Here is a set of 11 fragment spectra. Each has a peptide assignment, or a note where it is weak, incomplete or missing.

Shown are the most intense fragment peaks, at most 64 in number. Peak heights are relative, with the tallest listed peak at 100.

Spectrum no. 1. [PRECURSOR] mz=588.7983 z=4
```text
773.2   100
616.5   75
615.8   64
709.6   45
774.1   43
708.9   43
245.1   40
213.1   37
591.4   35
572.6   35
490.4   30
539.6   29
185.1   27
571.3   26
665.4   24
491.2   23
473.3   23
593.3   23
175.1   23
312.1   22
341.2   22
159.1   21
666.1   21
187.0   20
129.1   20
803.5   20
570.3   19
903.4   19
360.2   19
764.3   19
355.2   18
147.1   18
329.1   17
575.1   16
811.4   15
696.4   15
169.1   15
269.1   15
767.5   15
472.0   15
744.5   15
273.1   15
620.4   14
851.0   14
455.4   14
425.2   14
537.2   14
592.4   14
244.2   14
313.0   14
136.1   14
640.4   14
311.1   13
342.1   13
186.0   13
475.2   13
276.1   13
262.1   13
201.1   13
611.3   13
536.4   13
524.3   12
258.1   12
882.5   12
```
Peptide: TS[Phospho]SPAQGVGASVSALRPDLGFVR
Confidence: low
Close rivals: TSS[Phospho]PAQGVGASVSALRPDLGFVR (very low); T[Phospho]SSPAQGVGASVSALRPDLGFVR (very low)
The doubt is over which residue is modified.
Source protein: Plasmolipin (Pllp, Q9DCU2); Location: 12-34
Interpreted peaks (best match):
175.1,y1
258.1,b3-H3PO4
269.1,b2
355.2,b4-H3PO4 or b7 2+
524.3,b5
572.6,y10 2+
591.4,y5
592.4,y5 13C
611.3,b7-H3PO4
615.8,y11 2+
665.4,y12 2+
708.9,y13 2+
744.5,y14 2+
773.2,y15 2+
803.5,y7
851.0,y17 2+

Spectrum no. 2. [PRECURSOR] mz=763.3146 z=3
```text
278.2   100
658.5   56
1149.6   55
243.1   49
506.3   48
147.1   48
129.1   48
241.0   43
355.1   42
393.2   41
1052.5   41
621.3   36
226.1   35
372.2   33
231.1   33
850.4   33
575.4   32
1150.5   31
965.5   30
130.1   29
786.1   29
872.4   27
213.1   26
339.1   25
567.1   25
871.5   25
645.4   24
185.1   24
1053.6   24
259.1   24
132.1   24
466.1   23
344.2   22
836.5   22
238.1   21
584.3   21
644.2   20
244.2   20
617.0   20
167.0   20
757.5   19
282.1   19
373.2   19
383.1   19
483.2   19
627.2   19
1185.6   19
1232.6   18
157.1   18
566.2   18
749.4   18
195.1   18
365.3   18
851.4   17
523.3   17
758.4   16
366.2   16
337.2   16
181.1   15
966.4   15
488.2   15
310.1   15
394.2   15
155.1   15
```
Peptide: EENQTGPTTT[Phospho]PSDTQDLDMK
Confidence: medium
Close rivals: EENQTGPT[Phospho]TTPSDTQDLDMK (very low); EENQT[Phospho]GPTTTPSDTQDLDMK (very low); EENQTGPTT[Phospho]TPSDTQDLDMK (very low)
The doubt is over which residue is modified.
Source protein: Paralemmin-1 (Palm, Q9Z0P4); Location: 354-373
Interpreted peaks (best match):
129.1,y1-H2O
147.1,y1
231.1,a2
259.1,b2
278.2,y2
355.1,b3-H2O
393.2,y3
394.2,y3 13C
483.2,b4-H2O or y8 2+
506.3,y4
575.4,y10 2+
584.3,b5-H2O
617.0,y11-H3PO4 2+
621.3,y5
749.4,y6
757.5,p-H2O 3+
850.4,y7
851.4,y7 13C
965.5,y8
966.4,y8 13C
1052.5,y9
1053.6,y9 13C
1149.6,y10
1150.5,y10 13C
1232.6,y11-H3PO4

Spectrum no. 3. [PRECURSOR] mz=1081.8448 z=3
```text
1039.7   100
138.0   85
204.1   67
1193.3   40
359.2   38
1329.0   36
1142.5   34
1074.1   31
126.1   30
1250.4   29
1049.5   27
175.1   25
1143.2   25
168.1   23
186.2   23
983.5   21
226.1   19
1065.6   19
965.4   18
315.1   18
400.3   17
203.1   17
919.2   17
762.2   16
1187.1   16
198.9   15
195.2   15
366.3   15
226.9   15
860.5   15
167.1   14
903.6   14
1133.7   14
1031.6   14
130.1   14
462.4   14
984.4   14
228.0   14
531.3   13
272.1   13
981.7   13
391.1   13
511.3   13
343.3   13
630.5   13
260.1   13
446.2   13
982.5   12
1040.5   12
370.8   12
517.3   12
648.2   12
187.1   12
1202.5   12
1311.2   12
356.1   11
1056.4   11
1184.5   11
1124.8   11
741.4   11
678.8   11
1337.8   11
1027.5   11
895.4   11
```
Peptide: unidentified

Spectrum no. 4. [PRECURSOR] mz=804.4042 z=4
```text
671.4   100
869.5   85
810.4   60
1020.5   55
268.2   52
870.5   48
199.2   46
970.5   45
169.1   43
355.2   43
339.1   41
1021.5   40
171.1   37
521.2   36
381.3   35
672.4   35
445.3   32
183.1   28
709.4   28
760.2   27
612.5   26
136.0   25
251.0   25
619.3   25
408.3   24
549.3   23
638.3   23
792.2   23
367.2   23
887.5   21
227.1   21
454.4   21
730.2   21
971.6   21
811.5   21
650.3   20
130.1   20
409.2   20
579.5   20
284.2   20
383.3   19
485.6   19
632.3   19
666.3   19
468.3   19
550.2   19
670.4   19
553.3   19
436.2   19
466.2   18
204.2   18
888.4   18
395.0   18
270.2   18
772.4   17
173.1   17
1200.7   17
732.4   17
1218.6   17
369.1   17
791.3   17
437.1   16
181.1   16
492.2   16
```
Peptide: none found

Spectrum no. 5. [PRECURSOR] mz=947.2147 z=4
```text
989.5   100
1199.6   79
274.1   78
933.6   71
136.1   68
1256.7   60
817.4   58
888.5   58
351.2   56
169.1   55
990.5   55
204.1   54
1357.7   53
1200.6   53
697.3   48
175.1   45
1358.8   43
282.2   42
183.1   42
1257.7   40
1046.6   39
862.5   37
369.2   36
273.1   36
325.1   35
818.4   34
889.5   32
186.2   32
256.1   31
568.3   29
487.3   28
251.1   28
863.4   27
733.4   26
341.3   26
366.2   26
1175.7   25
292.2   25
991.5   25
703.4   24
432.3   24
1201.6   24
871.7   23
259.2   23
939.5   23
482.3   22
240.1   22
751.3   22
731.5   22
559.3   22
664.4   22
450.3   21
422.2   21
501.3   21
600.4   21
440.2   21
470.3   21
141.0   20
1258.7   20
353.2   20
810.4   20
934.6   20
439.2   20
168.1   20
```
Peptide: none found

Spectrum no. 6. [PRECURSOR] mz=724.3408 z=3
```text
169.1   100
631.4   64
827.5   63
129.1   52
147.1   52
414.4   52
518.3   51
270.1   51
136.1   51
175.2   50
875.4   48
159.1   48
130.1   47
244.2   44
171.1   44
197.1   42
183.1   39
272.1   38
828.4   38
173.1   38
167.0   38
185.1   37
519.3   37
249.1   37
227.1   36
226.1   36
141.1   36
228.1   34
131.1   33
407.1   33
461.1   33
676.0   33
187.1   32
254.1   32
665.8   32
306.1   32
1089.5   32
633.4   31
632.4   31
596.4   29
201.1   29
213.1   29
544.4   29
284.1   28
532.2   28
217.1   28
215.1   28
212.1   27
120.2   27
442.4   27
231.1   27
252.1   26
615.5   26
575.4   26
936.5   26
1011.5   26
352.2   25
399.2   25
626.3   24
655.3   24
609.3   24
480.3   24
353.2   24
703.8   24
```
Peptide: no confident match

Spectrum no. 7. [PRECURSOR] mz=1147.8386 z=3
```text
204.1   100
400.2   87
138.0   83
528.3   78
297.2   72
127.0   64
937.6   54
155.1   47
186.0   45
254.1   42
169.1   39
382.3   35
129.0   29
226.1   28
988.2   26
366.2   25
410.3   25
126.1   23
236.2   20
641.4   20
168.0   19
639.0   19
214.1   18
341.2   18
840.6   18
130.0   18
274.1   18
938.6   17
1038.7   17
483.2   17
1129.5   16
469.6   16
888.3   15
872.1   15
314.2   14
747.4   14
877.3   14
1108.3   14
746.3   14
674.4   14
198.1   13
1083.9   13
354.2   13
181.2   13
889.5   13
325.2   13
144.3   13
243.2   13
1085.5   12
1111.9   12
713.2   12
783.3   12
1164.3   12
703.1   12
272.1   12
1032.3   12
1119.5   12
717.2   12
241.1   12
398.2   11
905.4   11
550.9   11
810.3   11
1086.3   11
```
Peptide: no peptide assigned

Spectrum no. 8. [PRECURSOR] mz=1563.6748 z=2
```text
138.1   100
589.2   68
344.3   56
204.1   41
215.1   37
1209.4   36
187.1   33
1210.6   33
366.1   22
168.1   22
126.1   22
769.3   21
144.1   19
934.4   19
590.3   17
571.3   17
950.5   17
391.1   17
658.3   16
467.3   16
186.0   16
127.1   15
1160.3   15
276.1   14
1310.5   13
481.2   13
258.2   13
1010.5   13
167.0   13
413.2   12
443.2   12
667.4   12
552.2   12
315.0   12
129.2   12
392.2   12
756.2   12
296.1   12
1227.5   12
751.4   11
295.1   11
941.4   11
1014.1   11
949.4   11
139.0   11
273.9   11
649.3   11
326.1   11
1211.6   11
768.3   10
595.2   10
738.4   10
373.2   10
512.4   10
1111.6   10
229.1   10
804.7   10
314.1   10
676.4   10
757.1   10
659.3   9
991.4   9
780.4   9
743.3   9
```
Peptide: no peptide assigned

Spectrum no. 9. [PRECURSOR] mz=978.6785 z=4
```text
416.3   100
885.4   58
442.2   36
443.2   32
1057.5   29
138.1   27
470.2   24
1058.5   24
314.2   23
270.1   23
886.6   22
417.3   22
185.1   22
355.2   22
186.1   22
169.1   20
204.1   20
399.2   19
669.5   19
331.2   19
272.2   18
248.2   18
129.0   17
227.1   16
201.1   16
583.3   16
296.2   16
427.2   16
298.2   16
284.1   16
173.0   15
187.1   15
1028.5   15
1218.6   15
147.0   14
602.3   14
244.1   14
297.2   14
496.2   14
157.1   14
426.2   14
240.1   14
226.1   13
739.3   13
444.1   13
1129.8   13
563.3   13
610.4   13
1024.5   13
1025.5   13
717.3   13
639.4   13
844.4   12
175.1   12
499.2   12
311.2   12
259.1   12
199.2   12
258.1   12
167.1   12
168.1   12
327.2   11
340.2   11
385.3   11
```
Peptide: no confident match

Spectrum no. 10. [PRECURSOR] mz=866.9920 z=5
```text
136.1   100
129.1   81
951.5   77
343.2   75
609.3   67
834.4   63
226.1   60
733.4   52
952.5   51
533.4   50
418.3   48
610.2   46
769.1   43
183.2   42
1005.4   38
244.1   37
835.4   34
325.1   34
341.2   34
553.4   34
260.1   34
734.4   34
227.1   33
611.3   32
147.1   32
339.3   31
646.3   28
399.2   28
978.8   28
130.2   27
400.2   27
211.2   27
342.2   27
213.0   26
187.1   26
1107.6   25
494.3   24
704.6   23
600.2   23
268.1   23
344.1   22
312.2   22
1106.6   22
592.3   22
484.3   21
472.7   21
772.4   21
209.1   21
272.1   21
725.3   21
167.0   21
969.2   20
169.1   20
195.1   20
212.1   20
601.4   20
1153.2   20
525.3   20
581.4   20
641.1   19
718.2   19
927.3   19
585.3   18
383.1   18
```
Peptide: KDVPLGPEDPKEEDGSFDYS[Phospho]DEDNKPLQGSQTSLDGTIK
Confidence: very low
Close rivals: KDVPLGPEDPKEEDGS[Phospho]FDYSDEDNKPLQGSQTSLDGTIK (very low); KDVPLGPEDPKEEDGSFDY[Phospho]SDEDNKPLQGSQTSLDGTIK (very low); KDVPLGPEDPKEEDGSFDYSDEDNKPLQGS[Phospho]QTSLDGTIK (very low)
The doubt is over which residue is modified.
Source protein: Neurofascin (Nfasc, Q810U3); Location: 1145-1183
Interpreted peaks (best match):
129.1,y1-H2O
136.1,Y immonium
147.1,y1
226.1,b2-H2O
244.1,b2
260.1,y2
343.2,b3
418.3,y4
533.4,y5
553.4,b5
592.3,b6-H2O
646.3,y6
733.4,y7
834.4,y8
835.4,y8 13C
951.5,b9
952.5,b9 13C
1106.6,y11

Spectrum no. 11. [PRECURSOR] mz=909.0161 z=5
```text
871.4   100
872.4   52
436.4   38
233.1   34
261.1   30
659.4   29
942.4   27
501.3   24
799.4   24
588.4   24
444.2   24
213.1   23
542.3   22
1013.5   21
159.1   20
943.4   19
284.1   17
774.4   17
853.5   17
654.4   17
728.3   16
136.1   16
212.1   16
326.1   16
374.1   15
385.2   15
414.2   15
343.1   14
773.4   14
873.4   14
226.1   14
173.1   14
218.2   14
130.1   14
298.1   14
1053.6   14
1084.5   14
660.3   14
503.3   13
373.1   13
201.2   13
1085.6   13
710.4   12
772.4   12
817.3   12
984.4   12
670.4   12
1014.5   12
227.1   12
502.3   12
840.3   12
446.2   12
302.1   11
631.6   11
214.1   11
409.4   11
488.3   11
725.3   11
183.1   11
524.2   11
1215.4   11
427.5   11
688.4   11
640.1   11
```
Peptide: unidentified

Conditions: Species of origin: Mus musculus. The mass spectrometer used for acquisition was Orbitrap Fusion Lumos. Low-resolution MS/MS; allow 0.5 m/z on fragment masses.